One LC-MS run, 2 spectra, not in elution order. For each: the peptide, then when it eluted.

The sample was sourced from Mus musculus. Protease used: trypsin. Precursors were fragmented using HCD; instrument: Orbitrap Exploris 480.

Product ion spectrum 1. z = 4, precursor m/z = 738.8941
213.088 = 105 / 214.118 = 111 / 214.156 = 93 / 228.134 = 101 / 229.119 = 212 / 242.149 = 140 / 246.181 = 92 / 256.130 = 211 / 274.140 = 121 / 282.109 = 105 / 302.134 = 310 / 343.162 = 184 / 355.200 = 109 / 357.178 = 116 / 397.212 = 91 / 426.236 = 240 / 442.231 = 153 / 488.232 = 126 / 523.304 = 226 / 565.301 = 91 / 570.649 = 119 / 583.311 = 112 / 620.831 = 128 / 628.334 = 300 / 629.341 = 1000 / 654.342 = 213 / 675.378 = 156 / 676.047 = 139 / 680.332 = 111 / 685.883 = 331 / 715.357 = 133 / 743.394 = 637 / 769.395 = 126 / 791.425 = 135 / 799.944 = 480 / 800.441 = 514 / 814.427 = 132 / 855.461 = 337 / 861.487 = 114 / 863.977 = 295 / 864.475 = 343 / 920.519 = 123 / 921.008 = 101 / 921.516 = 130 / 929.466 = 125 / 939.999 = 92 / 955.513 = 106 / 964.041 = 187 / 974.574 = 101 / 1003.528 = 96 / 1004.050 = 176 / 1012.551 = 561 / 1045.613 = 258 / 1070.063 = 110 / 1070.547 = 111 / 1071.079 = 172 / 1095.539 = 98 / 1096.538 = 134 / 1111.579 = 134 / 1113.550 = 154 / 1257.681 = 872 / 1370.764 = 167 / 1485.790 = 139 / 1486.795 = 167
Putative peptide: SVSVDLNVDPSLQIDIPDALSERDKVK
Match confidence: 99%
Peak assignments:
- 213.09: int. DP
- 214.12: int. NV
- 214.16: int. LQ-28
- 228.13: int. LN
- 229.12: int. DL
- 242.15: int. LQ
- 246.18: y(2)
- 256.13: b(3)-18
- 274.14: b(3)
- 302.13: int. SVD
- 343.16: int. DLN
- 355.20: b(4)-18
- 357.18: int. QID
- 397.21: int. IPDA
- 426.24: int. PSLQ
- 442.23: int. VDLN
- 488.23: b(5)
- 523.30: y(9)^2+
- 583.31: b(6)-18
- 620.83: y(11)-17^2+
- 629.34: y(11)^2+
- 654.34: int. PSLQID
- 675.38: y(18)^3+
- 685.88: y(12)^2+
- 715.36: b(7)
- 743.39: y(13)^2+
- 791.43: y(14)-17^2+
- 799.94: y(14)^2+
- 800.44: y(14)^2+ iso1
- 814.43: b(8)
- 855.46: y(15)-17^2+
- 861.49: y(7)
- 863.98: y(15)^2+
- 864.48: y(15)^2+ iso1
- 920.52: y(16)^2+
- 929.47: b(9)
- 955.51: y(17)-17^2+
- 964.04: y(17)^2+
- 974.57: y(8)
- 1004.05: y(18)-17^2+
- 1012.55: y(18)^2+
- 1045.61: y(9)
- 1070.06: y(19)^2+
- 1095.54: b(11)-18
- 1096.54: b(11)-18 iso1
- 1113.55: b(11)
- 1257.68: y(11)
- 1370.76: y(12)
- 1485.79: y(13)
- 1486.80: y(13) iso1
Recorded at 115.3 min

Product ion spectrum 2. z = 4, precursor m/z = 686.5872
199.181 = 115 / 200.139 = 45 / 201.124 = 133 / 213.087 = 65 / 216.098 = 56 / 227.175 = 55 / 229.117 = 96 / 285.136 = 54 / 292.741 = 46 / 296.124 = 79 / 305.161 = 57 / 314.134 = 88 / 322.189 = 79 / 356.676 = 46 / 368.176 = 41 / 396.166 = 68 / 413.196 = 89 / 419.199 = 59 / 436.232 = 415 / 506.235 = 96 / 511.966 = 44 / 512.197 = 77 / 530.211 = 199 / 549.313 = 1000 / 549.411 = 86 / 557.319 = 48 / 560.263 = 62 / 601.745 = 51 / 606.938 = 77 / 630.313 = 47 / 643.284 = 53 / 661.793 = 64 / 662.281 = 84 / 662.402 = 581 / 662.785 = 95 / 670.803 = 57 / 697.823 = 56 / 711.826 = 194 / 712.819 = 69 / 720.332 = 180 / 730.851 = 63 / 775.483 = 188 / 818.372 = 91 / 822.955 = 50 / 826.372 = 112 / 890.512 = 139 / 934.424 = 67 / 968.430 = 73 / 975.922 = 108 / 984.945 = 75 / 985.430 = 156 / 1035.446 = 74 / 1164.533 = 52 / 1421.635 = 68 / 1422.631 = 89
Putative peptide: QFHFTSWPDHGVPDTTDLLINFR
Match confidence: 99%
Peak assignments:
- 199.18: int. LL-28
- 213.09: int. PD
- 227.18: int. LL
- 285.14: int. FH
- 296.12: int. PDT-18
- 305.16: y(2)-17
- 314.13: int. PDT
- 322.19: y(2)
- 396.17: b(3)-17
- 413.20: b(3)
- 436.23: y(3)
- 506.24: int. PDHGV
- 530.21: int. PDTTD
- 549.31: y(4)
- 560.26: b(4)
- 661.79: b(11)-18^2+
- 662.28: b(11)-17^2+
- 662.40: y(5)
- 662.79: b(11)-17^2+ iso1
- 670.80: b(11)^2+
- 711.83: b(12)-17^2+
- 720.33: b(12)^2+
- 775.48: y(6)
- 826.37: b(14)^2+
- 890.51: y(7)
- 934.42: b(7)
- 975.92: b(17)-18^2+
- 984.95: b(17)^2+
- 1421.64: b(12)-18
- 1422.63: b(12)-17
Recorded at 121.6 min